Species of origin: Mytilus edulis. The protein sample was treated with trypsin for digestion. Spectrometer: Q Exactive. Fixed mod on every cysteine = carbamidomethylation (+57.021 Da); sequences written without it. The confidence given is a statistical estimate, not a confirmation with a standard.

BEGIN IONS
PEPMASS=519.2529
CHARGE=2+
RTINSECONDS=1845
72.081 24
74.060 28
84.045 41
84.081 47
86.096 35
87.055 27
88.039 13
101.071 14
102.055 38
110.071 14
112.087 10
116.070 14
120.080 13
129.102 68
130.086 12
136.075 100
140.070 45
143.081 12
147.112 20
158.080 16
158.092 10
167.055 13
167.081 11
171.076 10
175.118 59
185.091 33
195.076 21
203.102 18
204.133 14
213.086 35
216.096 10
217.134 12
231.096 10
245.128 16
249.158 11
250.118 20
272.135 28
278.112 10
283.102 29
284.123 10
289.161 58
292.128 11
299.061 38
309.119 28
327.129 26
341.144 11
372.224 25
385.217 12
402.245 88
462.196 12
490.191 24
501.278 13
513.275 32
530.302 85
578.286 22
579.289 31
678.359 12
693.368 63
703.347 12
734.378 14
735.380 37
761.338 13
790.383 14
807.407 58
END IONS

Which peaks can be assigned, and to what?
175.118 y1+ +R, 289.161 y2+ +N, 402.245 y3+ +I, 530.302 y4+ +Q, 693.368 y5+ +Y, 807.407 y6+ +N, 231.096 b2+ +ET, 158.092 y1-NH3+, 272.135 y2-NH3+, 385.217 y3-NH3+, 513.275 y4-NH3+, 790.383 y6-NH3+, 213.086 b2-H2O+, 327.129 b3-H2O+, 490.191 b4-H2O+, 102.055 a1+, 203.102 a2+, 216.096 TN internal, 250.118 NY-CO internal, 278.112 NY internal, 292.128 YQ internal, 74.060 imm. T, 84.045 imm. E-H2O, 86.096 imm. L/I, 87.055 imm. N, 101.071 imm. Q, 112.087 imm. R-NH3, 136.075 imm. Y

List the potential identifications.
#1 ETNYQINR	0.99

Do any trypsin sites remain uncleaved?
Missed sites: 0.

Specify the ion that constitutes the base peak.
That peak, m/z 136.075, is imm. Y: the immonium ion of tyrosine.

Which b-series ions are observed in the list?
b2.

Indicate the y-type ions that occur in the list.
y1, y2, y3, y4, y5 and y6.